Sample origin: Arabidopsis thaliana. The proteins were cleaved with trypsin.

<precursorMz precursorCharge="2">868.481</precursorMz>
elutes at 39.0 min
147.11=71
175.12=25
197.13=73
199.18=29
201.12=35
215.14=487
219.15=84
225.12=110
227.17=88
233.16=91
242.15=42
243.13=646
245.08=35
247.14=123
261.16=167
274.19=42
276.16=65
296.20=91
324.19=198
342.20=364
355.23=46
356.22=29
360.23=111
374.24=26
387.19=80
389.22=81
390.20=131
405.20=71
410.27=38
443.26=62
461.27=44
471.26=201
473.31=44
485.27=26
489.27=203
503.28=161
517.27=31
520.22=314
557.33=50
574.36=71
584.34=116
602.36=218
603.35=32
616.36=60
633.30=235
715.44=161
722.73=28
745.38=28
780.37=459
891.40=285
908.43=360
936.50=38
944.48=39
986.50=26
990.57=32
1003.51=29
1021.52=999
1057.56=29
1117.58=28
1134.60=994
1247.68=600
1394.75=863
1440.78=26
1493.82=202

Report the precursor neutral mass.
First m/z − 1.00728, then × 2: 1734.947 Da.

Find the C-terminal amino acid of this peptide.
Lysine, K.

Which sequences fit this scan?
{"ELVFLILQFLDEEK": "confident, 99%"}

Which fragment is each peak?
147.11 -> y1; 276.16 -> y2; 405.20 -> y3; 520.22 -> y4; 633.30 -> y5; 780.37 -> y6; 908.43 -> y7; 1021.52 -> y8; 1134.60 -> y9; 1247.68 -> y10; 1394.75 -> y11; 1493.82 -> y12; 243.13 -> b2; 342.20 -> b3; 489.27 -> b4; 602.36 -> b5; 715.44 -> b6; 387.19 -> y3-H2O; 891.40 -> y7-NH3; 1003.51 -> y8-H2O; 1117.58 -> y9-NH3; 225.12 -> b2-H2O; 324.19 -> b3-H2O; 471.26 -> b4-H2O; 584.34 -> b5-H2O; 215.14 -> a2; 461.27 -> a4; 574.36 -> a5; 199.18 -> int(LI-CO); 219.15 -> int(VF-CO); 227.17 -> int(LI); 233.16 -> int(FL-CO); 242.15 -> int(LQ); 245.08 -> int(DE); 247.14 -> int(VF); 261.16 -> int(FL); 355.23 -> int(ILQ); 360.23 -> int(LVF); 374.24 -> int(FLI); 389.22 -> int(LQF); 473.31 -> int(LVFL)

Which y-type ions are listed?
y1, y2, y3, y4, y5, y6, y7, y8, y9, y10, y11 and y12.

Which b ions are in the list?
b2, b3, b4, b5 and b6.

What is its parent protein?
Protein TOPLESS (TPL, Q94AI7), residues 7 to 20; the same sequence is also encoded elsewhere (other genes: 12).

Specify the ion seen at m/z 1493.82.
m/z 1493.82 is assigned as y12, that is, the last 12 residues (VFLILQFLDEEK), charge 1+.